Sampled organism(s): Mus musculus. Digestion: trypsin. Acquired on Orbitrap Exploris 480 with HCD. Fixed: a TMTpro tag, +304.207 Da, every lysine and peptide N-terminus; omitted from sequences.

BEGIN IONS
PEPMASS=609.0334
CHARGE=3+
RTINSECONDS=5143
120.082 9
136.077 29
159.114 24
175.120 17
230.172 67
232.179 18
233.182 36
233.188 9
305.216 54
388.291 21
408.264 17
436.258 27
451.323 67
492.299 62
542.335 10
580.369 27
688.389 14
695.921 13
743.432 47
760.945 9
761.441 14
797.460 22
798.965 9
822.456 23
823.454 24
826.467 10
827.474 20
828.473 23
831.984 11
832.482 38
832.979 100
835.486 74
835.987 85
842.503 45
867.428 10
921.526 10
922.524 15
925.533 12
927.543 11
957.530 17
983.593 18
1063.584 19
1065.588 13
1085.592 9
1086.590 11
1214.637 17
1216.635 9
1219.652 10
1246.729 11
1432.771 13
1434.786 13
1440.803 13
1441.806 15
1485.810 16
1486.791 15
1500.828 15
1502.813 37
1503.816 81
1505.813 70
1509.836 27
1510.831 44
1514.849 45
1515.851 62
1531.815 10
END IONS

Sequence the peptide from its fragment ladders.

The neutral mass calculated from the precursor m/z 609.0334 and charge 3+ is 1824.078 Da.

The y-ion series, read from the C-terminus, with a start of 19.018 (water plus a proton):
y1 451.323: +432.305 = K(+304.21)
y2 580.369: +129.046 = E
y3 743.432: +163.063 = Y
y4 842.503: +99.071 = V
y5 957.530: +115.027 = D
Delta (MH+ - last y): 867.56 = a mass that would fit K(+304.21) + M, after taking off the terminal +304.21

b ladder (N-terminus first), start = proton (1.007):
b1 436.258: +435.251 = M with the terminal +304.21
b3 983.593: +547.335 = a mass that would fit D + K(+304.21)

b 436.258 plus y 957.530 differs from the neutral mass plus two protons by 432.30 = K(+304.21)

So the match is MKDVYEK, and its mass works out to 1824.064 Da.

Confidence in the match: very strong, 99%
Ion assignments: 451.323: y1, 580.369: y2, 743.432: y3, 842.503: y4, 957.530: y5, 436.258: b1, 983.593: b3, 492.299: b3²⁺, 408.264: a1, 136.077: immonium Y, 305.216: cleaved tag